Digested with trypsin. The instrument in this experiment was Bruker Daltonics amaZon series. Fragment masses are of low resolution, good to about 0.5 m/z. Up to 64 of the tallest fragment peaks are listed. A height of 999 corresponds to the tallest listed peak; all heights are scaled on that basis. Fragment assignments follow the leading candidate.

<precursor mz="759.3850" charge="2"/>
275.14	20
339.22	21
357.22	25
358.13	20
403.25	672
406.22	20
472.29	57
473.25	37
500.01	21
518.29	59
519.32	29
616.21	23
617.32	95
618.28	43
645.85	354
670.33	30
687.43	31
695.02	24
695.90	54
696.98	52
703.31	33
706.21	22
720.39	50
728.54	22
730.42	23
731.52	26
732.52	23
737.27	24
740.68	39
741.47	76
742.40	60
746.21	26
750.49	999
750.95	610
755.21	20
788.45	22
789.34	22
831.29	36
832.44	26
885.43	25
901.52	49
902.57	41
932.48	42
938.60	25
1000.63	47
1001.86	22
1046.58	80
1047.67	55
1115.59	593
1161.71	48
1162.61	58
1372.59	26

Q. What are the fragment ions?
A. 275.14 [y3], 403.25 [y5], 518.29 [y6], 617.32 [y7], 730.42 [y8], 932.48 [y10], 1046.58 [y11], 1161.71 [y12], 357.22 [b3], 472.29 [b4], 687.43 [b6], 788.45 [b7], 901.52 [b8], 1000.63 [b9], 1115.59 [b10], 339.22 [b3-H2O], 670.33 [b6-NH3], 750.49 [precursor-H2O²⁺], 618.28 [y7 iso1], 1047.67 [y11 iso1]

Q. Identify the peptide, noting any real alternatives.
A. IDKDNTTIVDGAGAK
Estimated confidence: 99%
Other candidates: n/a

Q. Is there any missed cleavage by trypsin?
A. Missed sites: 1, after K3.

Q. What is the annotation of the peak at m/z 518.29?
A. m/z 518.29 is labelled y6, which refers to the last 6 residues (DGAGAK), charge 1+.

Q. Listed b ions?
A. b3, b4, b6, b7, b8, b9 and b10.

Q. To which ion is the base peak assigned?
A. It is precursor-H2O²⁺ at m/z 750.49: the whole peptide after loss of water.